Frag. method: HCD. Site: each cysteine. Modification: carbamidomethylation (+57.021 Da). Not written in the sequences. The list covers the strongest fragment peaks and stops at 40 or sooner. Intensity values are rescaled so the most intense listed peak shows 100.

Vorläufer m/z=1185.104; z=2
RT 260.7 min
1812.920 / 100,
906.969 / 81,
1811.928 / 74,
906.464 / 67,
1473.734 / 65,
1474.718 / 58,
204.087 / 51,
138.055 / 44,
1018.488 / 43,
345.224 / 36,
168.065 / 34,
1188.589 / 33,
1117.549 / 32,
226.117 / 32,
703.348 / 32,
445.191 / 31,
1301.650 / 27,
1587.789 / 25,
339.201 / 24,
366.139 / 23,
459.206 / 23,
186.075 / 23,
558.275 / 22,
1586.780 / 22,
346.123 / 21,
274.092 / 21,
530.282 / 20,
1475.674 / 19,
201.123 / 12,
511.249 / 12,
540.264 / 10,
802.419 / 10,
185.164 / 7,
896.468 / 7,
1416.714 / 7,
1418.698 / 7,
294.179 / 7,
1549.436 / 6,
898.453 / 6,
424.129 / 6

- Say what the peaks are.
  345.224: y3
703.348: y6
802.419: y7
1018.488: y9
1117.549: y10
1188.589: y11
1416.714: y13
1473.734: y14
1811.928: y17
906.464: y17++
201.123: b2
445.191: b4
558.275: b5
896.468: b8
540.264: b5-H2O
530.282: a5
226.117: internal PQ
339.201: internal LPQ
346.123: internal TED
459.206: internal TEDL
511.249: internal PQLGD
906.969: y17++ isotope
1812.920: y17 isotope

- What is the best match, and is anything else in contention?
  VTEDLPQLGDLAVSEVGWDGLR (99%)

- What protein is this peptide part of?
  Tenascin (TNC, P24821), residues 1343 to 1364.

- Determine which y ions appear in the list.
  y3, y6, y7, y9, y10, y11, y13, y14 and y17.

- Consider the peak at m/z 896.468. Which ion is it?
  The peak at m/z 896.468 is assigned to b8, which represents the first 8 residues (VTEDLPQL), charge 1+.